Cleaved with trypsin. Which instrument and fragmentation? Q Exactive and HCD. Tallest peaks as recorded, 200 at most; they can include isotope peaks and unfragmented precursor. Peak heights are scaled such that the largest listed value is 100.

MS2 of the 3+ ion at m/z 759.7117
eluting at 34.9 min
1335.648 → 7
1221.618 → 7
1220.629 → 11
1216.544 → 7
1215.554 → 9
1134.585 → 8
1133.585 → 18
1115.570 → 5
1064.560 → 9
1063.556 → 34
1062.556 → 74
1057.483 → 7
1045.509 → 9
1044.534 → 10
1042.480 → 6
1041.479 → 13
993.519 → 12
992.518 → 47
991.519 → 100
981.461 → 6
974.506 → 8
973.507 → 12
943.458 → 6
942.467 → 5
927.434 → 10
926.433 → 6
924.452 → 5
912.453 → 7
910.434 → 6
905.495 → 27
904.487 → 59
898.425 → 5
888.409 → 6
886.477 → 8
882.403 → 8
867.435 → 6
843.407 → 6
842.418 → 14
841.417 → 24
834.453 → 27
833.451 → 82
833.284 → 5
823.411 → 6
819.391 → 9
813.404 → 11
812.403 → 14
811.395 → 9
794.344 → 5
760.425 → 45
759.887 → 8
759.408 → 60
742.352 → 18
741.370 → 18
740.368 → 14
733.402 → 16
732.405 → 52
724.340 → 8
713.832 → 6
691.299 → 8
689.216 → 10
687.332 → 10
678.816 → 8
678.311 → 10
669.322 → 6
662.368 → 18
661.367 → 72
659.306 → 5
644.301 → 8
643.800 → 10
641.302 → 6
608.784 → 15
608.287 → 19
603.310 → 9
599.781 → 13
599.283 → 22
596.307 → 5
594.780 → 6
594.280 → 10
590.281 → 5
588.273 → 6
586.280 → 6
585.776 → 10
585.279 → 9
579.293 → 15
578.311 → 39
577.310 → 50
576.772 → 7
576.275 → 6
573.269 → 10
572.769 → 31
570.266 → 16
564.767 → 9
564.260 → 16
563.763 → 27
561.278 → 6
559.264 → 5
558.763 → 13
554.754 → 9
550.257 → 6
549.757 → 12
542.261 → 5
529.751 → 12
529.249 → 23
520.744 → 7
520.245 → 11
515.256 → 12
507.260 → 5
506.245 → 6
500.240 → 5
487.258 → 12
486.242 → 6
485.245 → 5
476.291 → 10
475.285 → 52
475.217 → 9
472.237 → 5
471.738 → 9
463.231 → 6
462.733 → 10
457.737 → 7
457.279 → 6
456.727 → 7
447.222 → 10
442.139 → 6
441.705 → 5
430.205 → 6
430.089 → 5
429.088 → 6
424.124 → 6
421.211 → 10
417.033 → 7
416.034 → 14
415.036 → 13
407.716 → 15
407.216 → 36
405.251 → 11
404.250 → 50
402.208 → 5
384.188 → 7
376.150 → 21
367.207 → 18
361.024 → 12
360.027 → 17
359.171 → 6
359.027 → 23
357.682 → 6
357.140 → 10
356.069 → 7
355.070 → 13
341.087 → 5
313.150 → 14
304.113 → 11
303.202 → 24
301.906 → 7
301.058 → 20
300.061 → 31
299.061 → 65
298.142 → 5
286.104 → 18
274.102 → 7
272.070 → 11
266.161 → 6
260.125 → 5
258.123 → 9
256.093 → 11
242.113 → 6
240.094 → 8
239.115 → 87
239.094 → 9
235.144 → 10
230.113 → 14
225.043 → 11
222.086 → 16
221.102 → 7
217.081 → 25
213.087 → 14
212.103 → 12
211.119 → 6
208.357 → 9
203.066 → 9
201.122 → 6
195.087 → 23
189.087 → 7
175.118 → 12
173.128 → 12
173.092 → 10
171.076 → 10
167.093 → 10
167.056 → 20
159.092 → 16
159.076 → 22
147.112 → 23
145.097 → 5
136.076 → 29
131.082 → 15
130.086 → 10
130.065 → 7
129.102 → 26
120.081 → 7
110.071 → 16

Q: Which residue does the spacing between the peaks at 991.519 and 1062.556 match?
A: Here the gap is 71.037, a match for alanine (A) with its residue mass of 71.037.

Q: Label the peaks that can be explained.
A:
147.112 y(1) +K
303.202 y(3) +GV
404.250 y(4) +T
475.285 y(5) +A
661.367 y(6) +W
732.405 y(7) +A
833.451 y(8) +T
904.487 y(9) +A
991.519 y(10) +S
1062.556 y(11) +A
1133.585 y(12) +A
1220.629 y(13) +S
1335.648 y(14) +D
239.115 b(2) +TH
367.207 b(3) +K
579.293 b(5) +PD
742.352 b(6) +Y
841.417 b(7) +V
421.211 b(7)(2+)
942.467 b(8) +T
471.738 b(8)(2+)
1057.483 b(9) +D
529.249 b(9)(2+)
572.769 b(10)(2+) +S
1215.554 b(11) +A
608.287 b(11)(2+)
643.800 b(12)(2+) +A
687.332 b(13)(2+) +S
129.102 y(1)-H2O
130.086 y(1)-NH3
457.279 y(5)-H2O
886.477 y(9)-H2O
973.507 y(10)-H2O
487.258 y(10)-H2O(2+)
1044.534 y(11)-H2O
1115.570 y(12)-H2O
898.425 y(18)-H2O(2+)
221.102 b(2)-H2O
561.278 b(5)-H2O
724.340 b(6)-H2O
823.411 b(7)-H2O
924.452 b(8)-H2O
462.733 b(8)-H2O(2+)
520.245 b(9)-H2O(2+)
563.763 b(10)-H2O(2+)
599.283 b(11)-H2O(2+)
678.311 b(13)-H2O(2+)
713.832 b(14)-H2O(2+)
211.119 a(2)
131.082 int(SA-CO)
145.097 int(AT-CO)
159.076 int(SA)
173.092 int(AT)
173.128 int(VT-CO)
189.087 int(TD-CO)
201.122 int(VT)
203.066 int(DS)
212.103 int(SAA-H2O)
213.087 int(PD)
217.081 int(TD)
230.113 int(SAA)
242.113 int(SAT-H2O)
256.093 int(DSA-H2O)
258.123 int(AW)
260.125 int(SAT)
266.161 int(HK)
274.102 int(DSA)
286.104 int(TDS-H2O)
304.113 int(TDS)
359.171 int(TAW)
376.150 int(PDY)
430.205 int(ATAW)
475.217 int(PDYV)
110.071 immonium H
136.076 immonium Y
159.092 immonium W
405.251 y(4) M+1
463.231 b(8)-H2O(2+) M+1
472.237 b(8)(2+) M+1
476.291 y(5) M+1
520.744 b(9)-H2O(2+) M+1
529.751 b(9)(2+) M+1
564.260 b(10)-H2O(2+) M+1
573.269 b(10)(2+) M+1
599.781 b(11)-H2O(2+) M+1
608.784 b(11)(2+) M+1
644.301 b(12)(2+) M+1
662.368 y(6) M+1
678.816 b(13)-H2O(2+) M+1
733.402 y(7) M+1
834.453 y(8) M+1
842.418 b(7) M+1
905.495 y(9) M+1
974.506 y(10)-H2O M+1
992.518 y(10) M+1
993.519 y(10) M+2
1063.556 y(11) M+1
1064.560 y(11) M+2
1134.585 y(12) M+1

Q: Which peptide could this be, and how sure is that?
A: THKPDYVTDSAASATAWATGVK, probability 99%

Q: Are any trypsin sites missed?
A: No site was missed.

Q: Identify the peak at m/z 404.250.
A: Peak at m/z 404.250, assigned y(4): the last 4 residues (TGVK), charge 1+.

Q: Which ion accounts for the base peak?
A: m/z 991.519 is identified as y(10), representing the last 10 residues (SATAWATGVK), charge 1+.